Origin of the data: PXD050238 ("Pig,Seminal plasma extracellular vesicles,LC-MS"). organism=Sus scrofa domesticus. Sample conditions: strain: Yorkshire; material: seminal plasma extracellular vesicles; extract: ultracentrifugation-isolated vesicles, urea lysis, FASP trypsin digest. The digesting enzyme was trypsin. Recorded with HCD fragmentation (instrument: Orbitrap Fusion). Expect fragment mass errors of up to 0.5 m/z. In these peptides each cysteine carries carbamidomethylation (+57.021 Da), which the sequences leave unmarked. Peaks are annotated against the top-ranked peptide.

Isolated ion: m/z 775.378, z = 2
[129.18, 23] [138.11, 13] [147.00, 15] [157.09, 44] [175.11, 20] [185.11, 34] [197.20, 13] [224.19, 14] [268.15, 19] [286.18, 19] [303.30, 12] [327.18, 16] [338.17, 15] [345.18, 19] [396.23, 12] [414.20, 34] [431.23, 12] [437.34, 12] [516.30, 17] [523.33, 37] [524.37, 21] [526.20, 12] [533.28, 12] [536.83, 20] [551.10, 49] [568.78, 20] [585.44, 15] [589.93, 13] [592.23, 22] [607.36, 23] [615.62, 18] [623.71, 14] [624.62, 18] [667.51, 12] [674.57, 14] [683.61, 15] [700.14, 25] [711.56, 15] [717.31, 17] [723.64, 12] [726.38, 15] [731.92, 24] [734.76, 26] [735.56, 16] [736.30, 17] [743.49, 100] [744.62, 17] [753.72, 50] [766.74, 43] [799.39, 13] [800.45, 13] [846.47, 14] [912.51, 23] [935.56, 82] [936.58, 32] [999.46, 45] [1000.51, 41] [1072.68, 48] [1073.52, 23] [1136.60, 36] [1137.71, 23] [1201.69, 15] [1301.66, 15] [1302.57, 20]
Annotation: 175.11 is y1 +R, 338.17 is y2 +Y, 437.34 is y3 +V, 799.39 is y6 +QM[Oxidation]S, 912.51 is y7 +L, 999.46 is y8 +S, 1136.60 is y9 +H, 568.78 is y9 2+, 683.61 is y11 2+ +TQ, 731.92 is y12 2+ +P, 185.11 is b2 +SP, 286.18 is b3 +T, 414.20 is b4 +Q, 551.10 is b5 +H, 268.15 is b3-H2O, 396.23 is b4-H2O, 533.28 is b5-H2O, 157.09 is a2, 766.74 is precursor-H2O 2+, 1137.71 is y9 isotope
Putative peptide: SPTQHSLQM[Oxidation]SVYR - near certain, 99%
Modified residues: oxidation on M9
Molecular formula: C65H104N20O22S
Explained intensity: 34%
Bonds covered: 10 of 12
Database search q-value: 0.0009